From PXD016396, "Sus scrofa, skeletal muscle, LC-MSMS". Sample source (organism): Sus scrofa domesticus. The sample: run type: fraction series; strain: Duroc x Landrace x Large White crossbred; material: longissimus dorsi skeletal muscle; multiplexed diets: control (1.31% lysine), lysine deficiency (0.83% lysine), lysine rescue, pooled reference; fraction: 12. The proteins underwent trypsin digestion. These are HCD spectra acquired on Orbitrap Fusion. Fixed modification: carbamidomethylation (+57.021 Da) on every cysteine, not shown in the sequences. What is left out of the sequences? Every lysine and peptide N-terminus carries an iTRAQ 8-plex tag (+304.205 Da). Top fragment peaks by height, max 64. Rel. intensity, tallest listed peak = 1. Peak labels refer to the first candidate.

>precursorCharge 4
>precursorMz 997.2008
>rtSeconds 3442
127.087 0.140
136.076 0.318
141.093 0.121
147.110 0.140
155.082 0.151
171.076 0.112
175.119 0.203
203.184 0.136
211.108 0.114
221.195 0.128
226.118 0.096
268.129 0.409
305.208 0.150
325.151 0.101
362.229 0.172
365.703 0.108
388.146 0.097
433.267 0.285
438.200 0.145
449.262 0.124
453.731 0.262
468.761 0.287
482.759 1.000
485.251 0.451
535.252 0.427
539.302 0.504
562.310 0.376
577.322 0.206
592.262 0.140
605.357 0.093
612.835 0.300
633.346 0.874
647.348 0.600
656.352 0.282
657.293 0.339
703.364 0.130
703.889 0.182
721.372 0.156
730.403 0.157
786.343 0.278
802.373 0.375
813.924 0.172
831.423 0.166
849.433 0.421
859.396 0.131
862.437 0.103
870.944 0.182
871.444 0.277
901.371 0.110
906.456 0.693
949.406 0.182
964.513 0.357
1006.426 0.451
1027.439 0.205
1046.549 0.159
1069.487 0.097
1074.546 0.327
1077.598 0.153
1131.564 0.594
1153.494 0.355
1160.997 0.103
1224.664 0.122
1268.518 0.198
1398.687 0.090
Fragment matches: 175.119 -> y(1) | 485.251 -> y(3) | 657.293 -> y(5) | 786.343 -> y(6) | 949.406 -> y(7) | 1006.426 -> y(8) | 1153.494 -> y(9) | 1268.518 -> y(10) | 1027.439 -> y(19)^2+ | 1160.997 -> y(22)^2+ | 362.229 -> b(1) | 449.262 -> b(2) | 577.322 -> b(3) | 721.372 -> b(5) | 849.433 -> b(6) | 906.456 -> b(7) | 1074.546 -> b(9) | 1131.564 -> b(10) | 1398.687 -> b(13) | 703.364 -> b(5)-18 | 831.423 -> b(6)-18 | 1046.549 -> a(9) | 226.118 -> internal GPA | 268.129 -> internal GPP[Oxidation] | 325.151 -> internal GPP[Oxidation]G | 438.200 -> internal P[Oxidation]GP[Oxidation]PG | 535.252 -> internal PP[Oxidation]GP[Oxidation]PG | 136.076 -> Y immonium
Leading candidate: GSQGSQGPAGPP[Oxidation]GP[Oxidation]PGP[Oxidation]PGPP[Oxidation]GPSGGGYDFGYEGDFYR - 0.15; alternatively GSQGSQGPAGP[Oxidation]PGP[Oxidation]PGPP[Oxidation]GPP[Oxidation]GPSGGGYDFGYEGDFYR - 0.15; alternatively GSQGSQGPAGP[Oxidation]PGPP[Oxidation]GP[Oxidation]PGPP[Oxidation]GPSGGGYDFGYEGDFYR - 0.15; alternatively GSQGSQGPAGP[Oxidation]PGP[Oxidation]P[Oxidation]GPPGPP[Oxidation]GPSGGGYDFGYEGDFYR - 0.10
These differ only in where the modification sits.
Measured neutral mass: 3984.774 Da